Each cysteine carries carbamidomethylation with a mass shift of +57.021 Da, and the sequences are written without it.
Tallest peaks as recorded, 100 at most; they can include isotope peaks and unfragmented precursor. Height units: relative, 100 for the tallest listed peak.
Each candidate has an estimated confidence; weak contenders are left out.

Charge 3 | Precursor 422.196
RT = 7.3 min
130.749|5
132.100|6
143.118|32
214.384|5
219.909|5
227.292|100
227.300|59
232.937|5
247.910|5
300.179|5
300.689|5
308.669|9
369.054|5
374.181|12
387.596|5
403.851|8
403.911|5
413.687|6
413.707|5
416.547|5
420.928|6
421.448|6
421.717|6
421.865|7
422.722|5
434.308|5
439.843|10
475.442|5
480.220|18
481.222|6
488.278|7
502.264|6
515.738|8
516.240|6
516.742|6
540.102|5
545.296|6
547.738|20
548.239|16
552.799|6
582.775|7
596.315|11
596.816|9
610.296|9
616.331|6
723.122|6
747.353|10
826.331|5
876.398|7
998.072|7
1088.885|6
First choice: GLAM[Oxidation]EHGGSYAR [0.90]
Chemical formula: C52H81N17O18S; Theoretical neutral mass: 1263.5666 Da; Matched intensity: 24%; From protein: Plasmalemma vesicle-associated protein (PLVAP, Q9BX97); Species: Homo sapiens; Precursor neutral mass: 1263.566 Da
Labelled peaks: 610.296 = y6, 747.353 = y7, 374.181 = y7^2+, 876.398 = y8, 547.738 = y10^2+, 515.738 = y10-64^2+, 143.118 = a2, 516.240 = y10-64^2+ 13C, 516.742 = y10-64^2+ 13C2, 548.239 = y10^2+ 13C

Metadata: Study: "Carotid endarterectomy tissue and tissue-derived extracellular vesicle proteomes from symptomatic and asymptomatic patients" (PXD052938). The origin of the sample is Homo sapiens. The digestion used trypsin. Setup: Orbitrap Exploris 480, HCD.